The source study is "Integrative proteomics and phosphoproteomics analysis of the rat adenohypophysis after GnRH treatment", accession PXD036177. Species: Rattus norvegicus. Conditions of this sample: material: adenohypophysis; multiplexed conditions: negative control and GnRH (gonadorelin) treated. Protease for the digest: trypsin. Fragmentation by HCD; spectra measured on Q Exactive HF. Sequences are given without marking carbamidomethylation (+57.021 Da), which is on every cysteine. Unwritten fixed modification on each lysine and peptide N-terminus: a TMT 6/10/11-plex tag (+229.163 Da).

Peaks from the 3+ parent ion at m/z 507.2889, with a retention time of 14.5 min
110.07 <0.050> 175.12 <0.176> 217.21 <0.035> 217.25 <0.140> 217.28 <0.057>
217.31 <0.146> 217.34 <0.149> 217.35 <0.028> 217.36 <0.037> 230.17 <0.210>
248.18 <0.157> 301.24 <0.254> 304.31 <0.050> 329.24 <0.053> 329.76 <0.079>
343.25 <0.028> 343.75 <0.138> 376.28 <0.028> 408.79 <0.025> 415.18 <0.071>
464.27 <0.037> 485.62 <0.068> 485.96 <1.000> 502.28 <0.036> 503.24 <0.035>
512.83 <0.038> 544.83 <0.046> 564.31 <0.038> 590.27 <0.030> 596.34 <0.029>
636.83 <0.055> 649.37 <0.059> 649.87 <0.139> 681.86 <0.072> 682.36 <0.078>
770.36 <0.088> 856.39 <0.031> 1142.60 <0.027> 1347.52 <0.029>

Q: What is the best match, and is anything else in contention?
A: VKPM(+15.99)SAPCR, near certain

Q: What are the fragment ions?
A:
  175.12 y1
  230.17 tag ion
  301.24 a1
  329.24 b1
  343.75 b2++
  415.18 y3-NH3
  485.96 p-CH4SO+++
  503.24 y4
  544.83 b6++
  590.27 y5
  770.36 y7-CH4SO